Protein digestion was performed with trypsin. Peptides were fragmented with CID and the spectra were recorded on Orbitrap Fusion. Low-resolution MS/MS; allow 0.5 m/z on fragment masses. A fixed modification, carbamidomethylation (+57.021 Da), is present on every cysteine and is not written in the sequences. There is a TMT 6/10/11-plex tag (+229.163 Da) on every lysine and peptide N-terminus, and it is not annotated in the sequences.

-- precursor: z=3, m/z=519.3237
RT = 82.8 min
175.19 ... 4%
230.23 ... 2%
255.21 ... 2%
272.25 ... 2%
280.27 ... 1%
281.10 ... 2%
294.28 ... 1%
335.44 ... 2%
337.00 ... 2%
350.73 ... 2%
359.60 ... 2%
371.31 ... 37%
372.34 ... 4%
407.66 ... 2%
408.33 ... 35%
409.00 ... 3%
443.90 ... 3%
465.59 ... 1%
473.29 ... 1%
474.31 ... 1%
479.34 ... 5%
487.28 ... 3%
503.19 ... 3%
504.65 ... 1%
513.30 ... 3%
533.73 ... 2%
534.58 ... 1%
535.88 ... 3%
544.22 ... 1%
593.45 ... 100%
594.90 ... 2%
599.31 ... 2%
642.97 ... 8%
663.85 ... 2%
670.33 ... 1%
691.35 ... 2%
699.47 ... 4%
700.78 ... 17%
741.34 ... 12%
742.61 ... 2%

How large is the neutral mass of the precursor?
1554.949 Da, i.e. (m/z − 1.00728) × 3.

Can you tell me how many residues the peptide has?
It contains 10 residues.

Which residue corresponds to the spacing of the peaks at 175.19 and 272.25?
Observed 97.06, residue mass 97.05, matched to proline (P).

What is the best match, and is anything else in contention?
* KLDAALDVPR 0.99

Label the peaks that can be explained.
175.19 y1, 255.21 y2-NH3, 272.25 y2, 371.31 y3, 372.34 y3 13C, 408.33 b3++, 443.90 b4++, 479.34 b5++, 535.88 b6++, 593.45 b7++, 599.31 y5, 642.97 b8++, 700.78 b2, 741.34 y7

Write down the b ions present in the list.
b2, b3, b4, b5, b6, b7 and b8.

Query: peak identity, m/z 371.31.
You are looking at y3 at m/z 371.31, which corresponds to the last 3 residues (VPR), charge 1+.

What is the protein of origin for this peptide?
Ubiquitin carboxyl-terminal hydrolase (PAPYR_1469, A0ABQ8UTS0), residues 617 to 626.

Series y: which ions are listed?
y1, y2, y3, y5 and y7.